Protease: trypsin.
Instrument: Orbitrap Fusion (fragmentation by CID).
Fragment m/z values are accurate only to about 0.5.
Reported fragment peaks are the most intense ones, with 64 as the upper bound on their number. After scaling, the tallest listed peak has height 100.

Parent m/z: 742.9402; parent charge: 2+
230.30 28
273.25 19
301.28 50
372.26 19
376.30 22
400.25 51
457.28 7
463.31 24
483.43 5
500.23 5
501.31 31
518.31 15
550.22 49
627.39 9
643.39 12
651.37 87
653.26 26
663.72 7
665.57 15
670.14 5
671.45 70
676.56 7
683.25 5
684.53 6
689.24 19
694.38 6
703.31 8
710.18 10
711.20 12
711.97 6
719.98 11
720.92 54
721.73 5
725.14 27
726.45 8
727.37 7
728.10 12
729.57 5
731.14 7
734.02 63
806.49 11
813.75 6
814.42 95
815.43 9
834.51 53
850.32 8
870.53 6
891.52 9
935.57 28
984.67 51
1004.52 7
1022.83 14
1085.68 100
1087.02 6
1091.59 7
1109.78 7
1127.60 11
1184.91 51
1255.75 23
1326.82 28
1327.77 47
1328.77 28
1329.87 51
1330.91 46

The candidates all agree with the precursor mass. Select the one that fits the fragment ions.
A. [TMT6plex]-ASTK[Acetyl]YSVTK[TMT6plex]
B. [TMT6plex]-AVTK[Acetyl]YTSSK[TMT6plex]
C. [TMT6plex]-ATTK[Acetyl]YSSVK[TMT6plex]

The answer is B. Match counts for b and y ions: 5 for A, 16 for B and 4 for C.

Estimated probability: 0.99
Peak labels:
  1085.68 y(7)
  814.42 y(5)
  651.37 y(4)
  671.45 b(4)
  734.02 prec-H2O++
  834.51 b(5)
  984.67 y(6)
  400.25 b(2)
  301.28 b(1)
  550.22 y(3)
  501.31 b(3)
  935.57 b(6)
  463.31 y(2)
  376.30 y(1)
  273.25 a(1)
  372.26 a(2)
  806.49 a(5)
  815.43 y(5) M+1
  1004.52 b(7)-H2O
  1109.78 b(8)
  1091.59 b(8)-H2O
  483.43 b(3)-H2O